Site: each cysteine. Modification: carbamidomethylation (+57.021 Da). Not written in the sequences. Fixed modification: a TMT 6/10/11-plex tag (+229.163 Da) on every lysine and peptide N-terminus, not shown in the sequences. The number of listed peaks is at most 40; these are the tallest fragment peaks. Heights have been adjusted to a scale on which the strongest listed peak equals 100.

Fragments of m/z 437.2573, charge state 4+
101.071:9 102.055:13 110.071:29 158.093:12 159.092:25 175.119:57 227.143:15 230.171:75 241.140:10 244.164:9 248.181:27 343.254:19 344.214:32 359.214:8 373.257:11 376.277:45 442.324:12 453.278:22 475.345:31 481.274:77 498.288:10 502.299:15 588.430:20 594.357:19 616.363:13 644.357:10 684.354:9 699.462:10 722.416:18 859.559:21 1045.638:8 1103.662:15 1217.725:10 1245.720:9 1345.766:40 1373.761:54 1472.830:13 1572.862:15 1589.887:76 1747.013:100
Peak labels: 175.119 -> y_1 +R; 373.257 -> y_3 +VV; 502.299 -> y_4 +E; 859.559 -> y_5 +K; 1045.638 -> y_6 +W; 644.357 -> b_3 +REE; 1373.761 -> b_7; 1472.830 -> b_8 +V; 158.093 -> y_1-NH3; 498.288 -> b_2-NH3; 684.354 -> b_4-NH3; 1345.766 -> a_7; 102.055 -> immonium E; 159.092 -> immonium W; 230.171 -> cleaved tag
Assignment: REEGWKEVVR (99%)
PTMs: only the fixed ones
Elemental formula: C72[13C]8H130N20[15N]2O21
Precursor mass error: +0.6 ppm
Observed mass: 1745.000 Da
Stretches of unproven order: R1-E3

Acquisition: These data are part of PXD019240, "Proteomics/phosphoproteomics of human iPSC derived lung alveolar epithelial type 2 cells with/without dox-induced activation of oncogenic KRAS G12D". The analysed material came from Homo sapiens. The sample: strain: iPSC line with NKX2-1 GFP and SFTPC tdTomato reporters; material: iPSC-derived alveolar epithelial type 2 cells; genotype: doxycycline-inducible KRAS G12D in AAVS1; extract: whole proteome; tmt mix: doxycycline vs vehicle. Digestion enzyme: trypsin. Instrument | Q Exactive HF-X. These are deconvoluted peaks, so an ion of higher charge, the precursor included, can appear at its 1+ m/z.